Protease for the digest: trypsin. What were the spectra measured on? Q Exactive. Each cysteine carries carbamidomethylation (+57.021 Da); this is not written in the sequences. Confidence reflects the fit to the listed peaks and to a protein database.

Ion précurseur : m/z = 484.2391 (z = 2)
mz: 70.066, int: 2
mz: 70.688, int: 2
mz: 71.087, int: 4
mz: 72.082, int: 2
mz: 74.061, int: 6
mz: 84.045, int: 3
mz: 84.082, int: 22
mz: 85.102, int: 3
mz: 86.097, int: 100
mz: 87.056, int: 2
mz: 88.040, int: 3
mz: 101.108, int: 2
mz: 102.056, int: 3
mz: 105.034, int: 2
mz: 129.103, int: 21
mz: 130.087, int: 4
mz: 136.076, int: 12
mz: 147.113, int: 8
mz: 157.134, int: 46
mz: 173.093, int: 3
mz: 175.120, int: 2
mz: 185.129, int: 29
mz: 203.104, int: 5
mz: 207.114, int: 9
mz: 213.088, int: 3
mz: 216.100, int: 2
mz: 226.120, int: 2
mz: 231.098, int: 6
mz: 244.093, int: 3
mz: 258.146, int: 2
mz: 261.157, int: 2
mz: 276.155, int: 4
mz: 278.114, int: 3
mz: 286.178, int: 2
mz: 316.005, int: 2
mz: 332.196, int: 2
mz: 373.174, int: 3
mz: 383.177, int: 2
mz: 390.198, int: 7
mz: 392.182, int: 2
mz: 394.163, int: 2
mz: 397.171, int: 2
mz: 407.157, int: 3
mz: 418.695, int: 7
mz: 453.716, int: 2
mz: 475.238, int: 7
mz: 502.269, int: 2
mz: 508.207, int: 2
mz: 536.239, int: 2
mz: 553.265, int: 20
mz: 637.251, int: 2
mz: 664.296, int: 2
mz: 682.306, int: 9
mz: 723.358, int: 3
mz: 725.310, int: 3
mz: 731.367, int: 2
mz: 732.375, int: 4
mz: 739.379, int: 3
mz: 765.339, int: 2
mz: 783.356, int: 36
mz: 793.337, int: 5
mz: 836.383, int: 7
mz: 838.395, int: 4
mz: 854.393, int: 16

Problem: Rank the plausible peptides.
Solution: LATEYNEK
P(correct): 99%

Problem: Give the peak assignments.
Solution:
T immonium	74.061
E-18 immonium	84.045
K-17 immonium	84.082
L/I immonium	86.097
N immonium	87.056
K immonium	101.108
E immonium	102.056
y1-18	129.103
y1-17	130.087
Y immonium	136.076
y1	147.113
a2	157.134
internal AT	173.093
b2	185.129
internal TE-28	203.104
internal TE-18	213.088
internal NE-28	216.100
internal TE	231.098
internal NE	244.093
y2-18	258.146
y2	276.155
internal YN	278.114
b3	286.178
y3-17	373.174
y6-18^2	383.177
y3	390.198
y6^2	392.182
internal TEY	394.163
internal EYN	407.157
y7-18^2	418.695
precursor-18^2	475.238
internal TEYN	508.207
y4-17	536.239
y4	553.265
y5-18	664.296
y5	682.306
y6-18	765.339
y6	783.356
y7-18	836.383
y7	854.393

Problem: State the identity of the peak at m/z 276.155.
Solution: m/z 276.155 represents y2, namely the last 2 residues (EK), charge 1+.

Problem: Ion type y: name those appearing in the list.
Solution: y1, y2, y3, y4, y5, y6 and y7.